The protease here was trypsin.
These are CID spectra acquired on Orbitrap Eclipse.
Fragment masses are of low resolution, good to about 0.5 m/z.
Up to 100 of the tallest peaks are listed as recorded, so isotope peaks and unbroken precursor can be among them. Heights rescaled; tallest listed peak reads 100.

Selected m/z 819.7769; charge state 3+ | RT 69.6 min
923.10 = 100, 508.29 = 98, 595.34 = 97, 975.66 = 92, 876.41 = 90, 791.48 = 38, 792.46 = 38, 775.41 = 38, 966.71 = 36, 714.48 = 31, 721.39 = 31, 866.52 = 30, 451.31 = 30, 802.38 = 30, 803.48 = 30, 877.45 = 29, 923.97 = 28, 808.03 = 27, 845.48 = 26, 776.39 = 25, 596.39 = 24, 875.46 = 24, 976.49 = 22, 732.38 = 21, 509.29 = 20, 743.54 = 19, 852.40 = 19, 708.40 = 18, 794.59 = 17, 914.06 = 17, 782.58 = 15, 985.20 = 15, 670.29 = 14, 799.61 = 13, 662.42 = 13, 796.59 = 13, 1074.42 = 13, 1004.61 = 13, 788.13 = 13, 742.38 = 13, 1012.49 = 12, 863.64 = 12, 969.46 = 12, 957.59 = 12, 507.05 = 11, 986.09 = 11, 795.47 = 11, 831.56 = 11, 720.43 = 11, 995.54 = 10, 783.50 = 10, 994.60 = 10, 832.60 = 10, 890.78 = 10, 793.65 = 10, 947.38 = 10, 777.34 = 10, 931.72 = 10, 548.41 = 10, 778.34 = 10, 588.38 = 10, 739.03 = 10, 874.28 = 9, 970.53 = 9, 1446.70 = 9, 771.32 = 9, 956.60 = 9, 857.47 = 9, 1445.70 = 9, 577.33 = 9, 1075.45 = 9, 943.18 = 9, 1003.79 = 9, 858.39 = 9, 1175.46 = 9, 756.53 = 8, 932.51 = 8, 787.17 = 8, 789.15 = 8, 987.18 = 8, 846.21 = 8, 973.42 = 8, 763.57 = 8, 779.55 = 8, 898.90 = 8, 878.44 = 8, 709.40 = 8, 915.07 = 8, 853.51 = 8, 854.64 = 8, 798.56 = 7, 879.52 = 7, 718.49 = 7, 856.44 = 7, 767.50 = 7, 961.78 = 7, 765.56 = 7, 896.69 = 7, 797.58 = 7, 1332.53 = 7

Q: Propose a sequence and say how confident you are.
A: (+304.21)-DLELTPNSGTLC(+57.02)GSLSGK(+304.21)
Chance of being right: 0.99

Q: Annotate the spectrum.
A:
451.31,y1
508.29,y2
509.29,y2 13C
577.33,y3-18
595.34,y3
596.39,y3 13C
662.42,b3
708.40,y4
709.40,y4 13C
714.48,b11-18^2+
775.41,b4
791.48,y13^2+
795.47,y5
852.40,y6
853.51,y6 13C
866.52,b14-18^2+
875.46,b14^2+
876.41,b5
877.45,b5 13C
898.90,y15^2+
923.10,b15-18^2+
966.71,b16-18^2+
973.42,b6
975.66,b16^2+
1012.49,y7
1332.53,b10
1445.70,b11
1446.70,b11 13C

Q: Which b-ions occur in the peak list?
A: b3, b4, b5, b6, b10, b11, b14 and b16.